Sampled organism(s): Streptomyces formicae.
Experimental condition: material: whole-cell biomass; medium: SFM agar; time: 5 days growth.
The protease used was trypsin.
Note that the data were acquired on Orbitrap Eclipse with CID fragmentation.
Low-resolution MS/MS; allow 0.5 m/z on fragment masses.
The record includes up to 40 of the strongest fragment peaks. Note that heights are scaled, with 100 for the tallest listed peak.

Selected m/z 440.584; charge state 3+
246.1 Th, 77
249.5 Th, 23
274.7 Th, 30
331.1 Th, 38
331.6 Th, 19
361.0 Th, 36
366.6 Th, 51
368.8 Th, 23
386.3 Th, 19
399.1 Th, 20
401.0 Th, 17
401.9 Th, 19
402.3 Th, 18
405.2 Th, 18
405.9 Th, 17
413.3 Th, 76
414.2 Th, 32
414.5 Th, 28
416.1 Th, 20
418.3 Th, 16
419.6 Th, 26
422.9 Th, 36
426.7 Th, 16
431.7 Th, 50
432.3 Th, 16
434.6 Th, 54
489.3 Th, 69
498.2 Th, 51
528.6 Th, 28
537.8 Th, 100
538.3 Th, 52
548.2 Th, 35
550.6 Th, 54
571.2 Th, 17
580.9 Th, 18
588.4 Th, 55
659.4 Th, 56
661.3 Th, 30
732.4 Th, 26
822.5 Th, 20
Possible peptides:
  [TMTpro]-LAVAYHDAR (0.99)
Modifications: a TMTpro tag on the N-terminus; Calculated mass: 1318.7318 Da; Share of listed intensity explained: 51%; Cleavages seen: 7 of 8
Explained peaks: 537.8 b7^2+ | 246.1 y2 | 489.3 b2 | 659.4 b4 | 588.4 b3 | 434.6 prec-H2O^3+ | 498.2 y4 | 366.6 y6^2+ | 331.1 y5^2+ | 361.0 y3 | 661.3 y5 | 732.4 y6 | 249.5 y4^2+ | 416.1 y7^2+ | 822.5 b5 | 418.3 b1